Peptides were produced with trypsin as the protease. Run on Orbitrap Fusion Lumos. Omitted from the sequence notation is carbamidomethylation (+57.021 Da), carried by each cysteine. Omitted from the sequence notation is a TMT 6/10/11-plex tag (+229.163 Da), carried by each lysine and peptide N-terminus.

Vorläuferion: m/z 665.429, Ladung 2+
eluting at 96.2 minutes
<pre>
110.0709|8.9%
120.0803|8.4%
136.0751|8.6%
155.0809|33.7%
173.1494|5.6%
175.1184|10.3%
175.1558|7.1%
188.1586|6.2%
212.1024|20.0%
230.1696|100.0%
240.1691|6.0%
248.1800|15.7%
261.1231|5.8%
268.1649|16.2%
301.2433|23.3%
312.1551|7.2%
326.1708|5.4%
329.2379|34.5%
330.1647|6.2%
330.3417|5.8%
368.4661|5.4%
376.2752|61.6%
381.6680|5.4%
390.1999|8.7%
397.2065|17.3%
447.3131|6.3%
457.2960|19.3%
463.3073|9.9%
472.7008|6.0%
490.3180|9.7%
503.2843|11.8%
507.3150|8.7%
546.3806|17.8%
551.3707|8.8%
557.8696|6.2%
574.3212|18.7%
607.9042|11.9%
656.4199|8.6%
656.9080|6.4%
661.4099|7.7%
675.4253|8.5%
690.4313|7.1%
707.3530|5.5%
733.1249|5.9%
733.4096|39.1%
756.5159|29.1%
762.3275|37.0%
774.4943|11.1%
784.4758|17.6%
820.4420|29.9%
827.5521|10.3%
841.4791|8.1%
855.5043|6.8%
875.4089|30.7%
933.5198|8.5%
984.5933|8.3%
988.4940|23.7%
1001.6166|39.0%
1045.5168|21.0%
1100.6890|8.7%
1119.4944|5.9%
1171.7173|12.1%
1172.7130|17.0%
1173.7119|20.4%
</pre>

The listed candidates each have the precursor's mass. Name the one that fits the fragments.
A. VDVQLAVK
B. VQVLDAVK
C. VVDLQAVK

B. b and y ions that find a matching peak: 6 for A, 9 for B and 7 for C.

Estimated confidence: 99%
Fragment annotation: {"230.17": "tag ion", "301.24": "a1", "329.24": "b1", "376.28": "y1", "457.30": "b2", "546.38": "y3", "656.42": "parent-H2O++", "661.41": "y4", "774.49": "y5", "784.48": "b5", "855.50": "b6", "984.59": "y7-NH3", "1001.62": "y7"}